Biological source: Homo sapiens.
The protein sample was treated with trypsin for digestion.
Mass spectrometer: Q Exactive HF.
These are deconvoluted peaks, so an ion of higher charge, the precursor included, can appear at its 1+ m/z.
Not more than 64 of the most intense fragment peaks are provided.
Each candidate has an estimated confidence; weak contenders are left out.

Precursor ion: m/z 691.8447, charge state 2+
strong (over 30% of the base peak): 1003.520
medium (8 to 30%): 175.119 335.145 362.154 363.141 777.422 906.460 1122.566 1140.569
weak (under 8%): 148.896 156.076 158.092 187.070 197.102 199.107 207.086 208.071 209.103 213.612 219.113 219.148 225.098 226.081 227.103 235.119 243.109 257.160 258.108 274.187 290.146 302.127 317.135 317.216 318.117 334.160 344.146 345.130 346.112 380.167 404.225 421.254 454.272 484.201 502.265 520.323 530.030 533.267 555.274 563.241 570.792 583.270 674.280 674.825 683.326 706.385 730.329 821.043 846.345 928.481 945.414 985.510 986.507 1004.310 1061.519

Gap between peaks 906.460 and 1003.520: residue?
Taking the difference yields 97.060, in agreement with proline (P), residue mass 97.053.

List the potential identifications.
QNHPEAGEVFVR, probability 99%

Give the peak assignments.
158.09 → y1-NH3
175.12 → y1
187.07 → int(GE)
199.11 → int(PE-CO)
225.10 → b2-H2O
226.08 → b2-NH3
227.10 → int(PE)
235.12 → int(HP)
243.11 → b2
257.16 → y2-NH3
258.11 → int(EAG)
274.19 → y2
362.15 → b3-H2O
363.14 → b3-NH3
380.17 → b3
404.23 → y3-NH3
421.25 → y3
484.20 → int(PEAGE)
502.27 → y9 2+
520.32 → y4
570.79 → y10 2+
583.27 → int(PEAGEV)
683.33 → parent-NH3 2+
706.39 → y6
777.42 → y7
906.46 → y8
985.51 → y9-H2O
986.51 → y9-H2O iso1
1003.52 → y9
1122.57 → y10-H2O
1140.57 → y10

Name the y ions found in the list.
y1, y2, y3, y4, y6, y7, y8, y9 and y10.

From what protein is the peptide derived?
CREB-binding protein (CREBBP, Q92793), residues 1349 to 1360.

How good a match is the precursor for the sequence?
The error is +0.7 ppm relative to the theoretical m/z of 691.8442.